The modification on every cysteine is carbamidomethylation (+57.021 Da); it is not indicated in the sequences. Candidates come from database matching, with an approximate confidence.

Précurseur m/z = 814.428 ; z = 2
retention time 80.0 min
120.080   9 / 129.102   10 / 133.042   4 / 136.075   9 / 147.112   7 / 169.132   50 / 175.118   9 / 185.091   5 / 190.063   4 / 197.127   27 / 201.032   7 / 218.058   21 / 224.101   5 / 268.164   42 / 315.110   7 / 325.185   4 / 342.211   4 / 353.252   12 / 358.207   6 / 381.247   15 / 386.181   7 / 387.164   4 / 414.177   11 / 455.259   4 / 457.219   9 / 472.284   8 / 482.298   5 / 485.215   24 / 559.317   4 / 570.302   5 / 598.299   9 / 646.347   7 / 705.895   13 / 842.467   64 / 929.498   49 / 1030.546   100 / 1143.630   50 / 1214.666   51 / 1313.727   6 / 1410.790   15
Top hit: GCPVAITSPVSSPISR
Reliability: 99%
Chemical formula: C69H118N20O23S | Calculated mass: 1626.8399 Da | Explained intensity: 90% | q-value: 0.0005 | From protein: VRK serine/threonine kinase 3 (vrk3, A0A671YKY3) | Protein positions: 204-219 | Organism: Sparus aurata | Residues the ladder does not order: G1-C2, P9-V10, P13-S15
Peak labels: immonium C(cam) = 133.042; internal PV-CO = 169.132; y1 = 175.118; internal SP = 185.091; a2 = 190.063; internal PV = 197.127; b2 = 218.058; internal PVA = 268.164; b3 = 315.110; y3-NH3 = 358.207; internal PVAI = 381.247; a4 = 386.181; b4 = 414.177; y4-NH3 = 455.259; a5 = 457.219; y4 = 472.284; internal PVAIT = 482.298; b5 = 485.215; y5 = 559.317; a6 = 570.302; b6 = 598.299; y6 = 646.347; y14^2 = 705.895; y8 = 842.467; y9 = 929.498; y10 = 1030.546; y11 = 1143.630; y12 = 1214.666; y13 = 1313.727; y14 = 1410.790

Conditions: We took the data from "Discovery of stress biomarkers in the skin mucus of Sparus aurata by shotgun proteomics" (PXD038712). Sample origin: Sparus aurata. Digest: trypsin. MS used: Q Exactive.